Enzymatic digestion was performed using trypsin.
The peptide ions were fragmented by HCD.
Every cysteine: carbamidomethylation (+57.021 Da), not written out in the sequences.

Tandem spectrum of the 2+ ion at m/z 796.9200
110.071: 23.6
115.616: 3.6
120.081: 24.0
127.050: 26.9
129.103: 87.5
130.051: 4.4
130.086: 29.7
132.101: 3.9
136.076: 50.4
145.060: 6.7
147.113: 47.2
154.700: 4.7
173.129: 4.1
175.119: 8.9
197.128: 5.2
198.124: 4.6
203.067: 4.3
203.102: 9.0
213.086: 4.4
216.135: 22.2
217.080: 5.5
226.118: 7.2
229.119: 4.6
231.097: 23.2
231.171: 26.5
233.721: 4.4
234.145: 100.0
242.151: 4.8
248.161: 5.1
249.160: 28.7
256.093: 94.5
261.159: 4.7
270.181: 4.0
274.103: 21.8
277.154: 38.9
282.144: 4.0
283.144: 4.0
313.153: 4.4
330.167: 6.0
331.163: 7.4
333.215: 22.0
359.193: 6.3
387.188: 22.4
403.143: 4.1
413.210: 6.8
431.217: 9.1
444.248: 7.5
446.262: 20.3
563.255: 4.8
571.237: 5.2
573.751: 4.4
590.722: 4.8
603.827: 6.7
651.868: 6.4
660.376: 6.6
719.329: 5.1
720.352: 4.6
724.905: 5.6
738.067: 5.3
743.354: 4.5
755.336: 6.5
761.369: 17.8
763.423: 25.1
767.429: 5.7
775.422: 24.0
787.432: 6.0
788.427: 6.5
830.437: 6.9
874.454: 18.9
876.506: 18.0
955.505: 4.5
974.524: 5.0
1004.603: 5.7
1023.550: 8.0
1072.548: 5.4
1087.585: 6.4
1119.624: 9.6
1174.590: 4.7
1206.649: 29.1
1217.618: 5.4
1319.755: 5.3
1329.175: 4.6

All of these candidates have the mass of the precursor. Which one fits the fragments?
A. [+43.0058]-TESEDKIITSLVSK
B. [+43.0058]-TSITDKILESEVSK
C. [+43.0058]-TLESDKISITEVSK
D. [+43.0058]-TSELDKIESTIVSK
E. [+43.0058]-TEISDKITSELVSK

E, namely [+43.0058]-TEISDKITSELVSK.

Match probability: 0.99
Peak annotations: 147.113 [y1 +K]; 234.145 [y2 +S]; 333.215 [y3 +V]; 763.423 [y7]; 876.506 [y8 +I]; 1004.603 [y9 +K]; 1119.624 [y10 +D]; 1206.649 [y11 +S]; 603.827 [y11++]; 1319.755 [y12 +I]; 660.376 [y12++]; 724.905 [y13++ +E]; 145.060 [b1 +[+43.0058]-T]; 274.103 [b2 +E]; 387.188 [b3 +I]; 830.437 [b7]; 129.103 [y1-H2O]; 130.086 [y1-NH3]; 216.135 [y2-H2O]; 651.868 [y12-NH3++]; 256.093 [b2-H2O]; 571.237 [b5-H2O]; 359.193 [a3]; 203.067 [SD internal]; 217.080 [SE internal]; 313.153 [SDK-H2O internal]; 330.167 [EIS internal]; 331.163 [SDK internal]; 431.217 [ITSE internal]; 444.248 [ISDK internal]